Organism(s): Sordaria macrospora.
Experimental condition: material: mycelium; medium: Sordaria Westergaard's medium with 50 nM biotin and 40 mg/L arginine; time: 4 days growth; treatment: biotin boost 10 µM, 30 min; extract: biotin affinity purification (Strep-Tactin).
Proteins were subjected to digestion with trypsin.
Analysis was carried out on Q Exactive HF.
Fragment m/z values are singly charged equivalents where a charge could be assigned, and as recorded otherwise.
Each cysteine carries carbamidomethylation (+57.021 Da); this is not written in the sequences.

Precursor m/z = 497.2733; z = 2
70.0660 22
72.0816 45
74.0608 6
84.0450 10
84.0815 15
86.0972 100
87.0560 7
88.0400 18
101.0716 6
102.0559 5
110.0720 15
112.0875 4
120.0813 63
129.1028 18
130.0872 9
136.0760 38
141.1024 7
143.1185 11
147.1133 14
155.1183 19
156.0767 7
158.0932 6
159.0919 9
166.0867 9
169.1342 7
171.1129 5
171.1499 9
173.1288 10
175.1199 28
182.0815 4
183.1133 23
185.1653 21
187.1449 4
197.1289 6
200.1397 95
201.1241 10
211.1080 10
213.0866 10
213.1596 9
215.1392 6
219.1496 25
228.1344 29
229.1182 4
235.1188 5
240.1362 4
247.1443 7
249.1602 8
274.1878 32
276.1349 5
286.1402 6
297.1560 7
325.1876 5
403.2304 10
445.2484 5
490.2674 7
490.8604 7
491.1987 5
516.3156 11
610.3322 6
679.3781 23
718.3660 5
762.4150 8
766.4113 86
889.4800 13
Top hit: NLSYLEVR
Probability: 0.99
Modifications: none; Bonds covered: 6 of 7; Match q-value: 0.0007; Protein: 5'-nucleotidase (SMACR_07294, A0A8S8ZNS7); Stretches of unproven order: N1-L2
Ion assignments: immonium V at 72.0816; immonium E-H2O at 84.0450; immonium L/I at 86.0972; a1 at 87.0560; immonium E at 102.0559; immonium R-NH3 at 112.0875; immonium Y at 136.0760; y1-NH3 at 158.0932; int. LS-CO at 173.1288; y1 at 175.1199; int. LS-H2O at 183.1133; a2 at 200.1397; int. LS at 201.1241; b2-NH3 at 211.1080; b2 at 228.1344; int. EV at 229.1182; y2 at 274.1878; b3-H2O at 297.1560; y3 at 403.2304; y4 at 516.3156; y5 at 679.3781; y6 at 766.4113